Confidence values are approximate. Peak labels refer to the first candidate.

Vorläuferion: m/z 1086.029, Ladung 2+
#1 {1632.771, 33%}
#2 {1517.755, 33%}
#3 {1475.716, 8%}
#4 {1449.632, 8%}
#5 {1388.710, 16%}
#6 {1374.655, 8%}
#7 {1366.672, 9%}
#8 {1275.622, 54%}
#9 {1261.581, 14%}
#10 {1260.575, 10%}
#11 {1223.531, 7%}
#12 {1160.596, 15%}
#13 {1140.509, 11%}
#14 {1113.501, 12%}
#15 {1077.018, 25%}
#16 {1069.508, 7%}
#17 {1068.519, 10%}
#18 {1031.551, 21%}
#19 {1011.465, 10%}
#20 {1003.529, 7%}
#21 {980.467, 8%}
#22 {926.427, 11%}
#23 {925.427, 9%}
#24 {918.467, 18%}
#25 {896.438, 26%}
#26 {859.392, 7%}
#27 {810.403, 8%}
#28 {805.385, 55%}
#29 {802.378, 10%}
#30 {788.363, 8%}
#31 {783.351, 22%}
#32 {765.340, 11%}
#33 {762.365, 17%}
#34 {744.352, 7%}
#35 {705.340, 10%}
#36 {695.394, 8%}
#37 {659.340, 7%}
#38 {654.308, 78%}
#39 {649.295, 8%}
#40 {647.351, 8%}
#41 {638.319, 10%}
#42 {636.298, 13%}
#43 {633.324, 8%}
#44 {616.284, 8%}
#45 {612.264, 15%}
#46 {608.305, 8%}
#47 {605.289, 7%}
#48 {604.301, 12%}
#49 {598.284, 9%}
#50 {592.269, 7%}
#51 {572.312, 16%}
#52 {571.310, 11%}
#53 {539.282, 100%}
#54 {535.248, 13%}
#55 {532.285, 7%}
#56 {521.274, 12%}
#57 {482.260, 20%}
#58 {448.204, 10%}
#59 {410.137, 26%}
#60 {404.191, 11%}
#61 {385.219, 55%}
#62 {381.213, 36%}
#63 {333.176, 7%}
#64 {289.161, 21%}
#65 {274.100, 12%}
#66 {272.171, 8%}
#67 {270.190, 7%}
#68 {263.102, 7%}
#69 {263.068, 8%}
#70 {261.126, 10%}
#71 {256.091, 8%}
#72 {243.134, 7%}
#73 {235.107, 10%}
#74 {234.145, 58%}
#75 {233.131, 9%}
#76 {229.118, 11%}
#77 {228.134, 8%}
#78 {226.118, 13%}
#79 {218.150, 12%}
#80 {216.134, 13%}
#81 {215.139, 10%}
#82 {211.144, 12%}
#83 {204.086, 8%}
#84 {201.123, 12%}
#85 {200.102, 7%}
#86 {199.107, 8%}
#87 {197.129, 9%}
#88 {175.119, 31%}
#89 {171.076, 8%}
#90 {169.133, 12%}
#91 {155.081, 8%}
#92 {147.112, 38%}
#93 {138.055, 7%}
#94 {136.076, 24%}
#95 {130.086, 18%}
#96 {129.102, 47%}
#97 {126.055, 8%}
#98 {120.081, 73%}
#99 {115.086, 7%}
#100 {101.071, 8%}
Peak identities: y1+ +K 147.112; y2+ +S 234.145; y3+ +F 381.213; y4+ +T 482.260; y5+ +G 539.282; y6+ +D 654.308; y7+ +E 783.351; y8+ +I 896.438; y9+ +D 1011.465; y10+ +E 1140.509; y12+ +LI 1366.672; b2+ +RL 270.190; b3+ +D 385.219; b4+ +F 532.285; b7+ +TGN[Deamidated] 805.385; b8+ +L 918.467; b9+ +I 1031.551; b10+ +E 1160.596; b11+ +D 1275.622; b11++ 638.319; b12+ +I 1388.710; b13+ +E 1517.755; b14+ +D 1632.771; y1-H2O+ 129.102; y1-NH3+ 130.086; y2-H2O+ 216.134; y5-H2O+ 521.274; y6-H2O+ 636.298; y7-H2O+ 765.340; b7-NH3+ 788.363; parent-H2O++ 1077.018; int(LD-CO) 201.123; int(IE-CO) 215.139; int(LD) 229.118; int(FS) 235.107; int(IE) 243.134; int(DF) 263.102; imm F 120.081
Peptide: RLDFTGN[Deamidated]LIEDIEDGTFSK - 98%
Modified residues: deamidation on N7
Formula: C95H147N23O35
Monoisotopic mass: 2170.0430 Da
Explained intensity: 61%
Cleavages seen: 15 of 18
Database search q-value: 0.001
Protein: Mimecan (OGN, P20774)
Protein positions: 147-165

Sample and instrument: The specimen is from Homo sapiens. Recorded for this sample: material: dental calculus; extract: EDTA demineralization, FASP tryptic digest. Digestion protease: trypsin. The measurements were made on Q Exactive HF.